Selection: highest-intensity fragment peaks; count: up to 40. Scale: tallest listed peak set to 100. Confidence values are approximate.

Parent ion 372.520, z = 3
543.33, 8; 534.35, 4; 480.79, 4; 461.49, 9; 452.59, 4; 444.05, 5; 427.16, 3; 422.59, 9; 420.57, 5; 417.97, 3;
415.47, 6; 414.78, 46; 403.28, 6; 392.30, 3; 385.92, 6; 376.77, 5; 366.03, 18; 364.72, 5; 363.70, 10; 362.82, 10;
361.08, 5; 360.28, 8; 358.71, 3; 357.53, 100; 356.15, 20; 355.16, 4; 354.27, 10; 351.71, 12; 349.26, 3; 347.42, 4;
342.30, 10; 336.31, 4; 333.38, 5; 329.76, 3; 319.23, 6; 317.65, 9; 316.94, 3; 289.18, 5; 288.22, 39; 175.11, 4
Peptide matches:
1. (+57.02)-HKVC(+57.02)MDLR (0.60)
2. H(+57.02)KVC(+57.02)MDLR (0.15)
3. HK(+57.02)VC(+57.02)MDLR (0.10)
The fragments leave the site open.
Organism: Mus musculus | Neutral mass: 1114.538 Da
Identified fragments for the leading candidate: 175.11 y1 +R, 288.22 y2 +L, 403.28 y3 +D, 534.35 y4 +M, 461.49 y7++ +KVC(+57.02), 357.53 b5++, 414.78 b6++ +D

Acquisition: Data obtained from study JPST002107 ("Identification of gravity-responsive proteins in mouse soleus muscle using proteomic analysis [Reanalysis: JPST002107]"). Derived from Mus musculus. For digestion, trypsin was used. Acquisition details: instrument LTQ Orbitrap Elite, fragmentation CID. The fragment scans are low resolution (about ±0.5 m/z).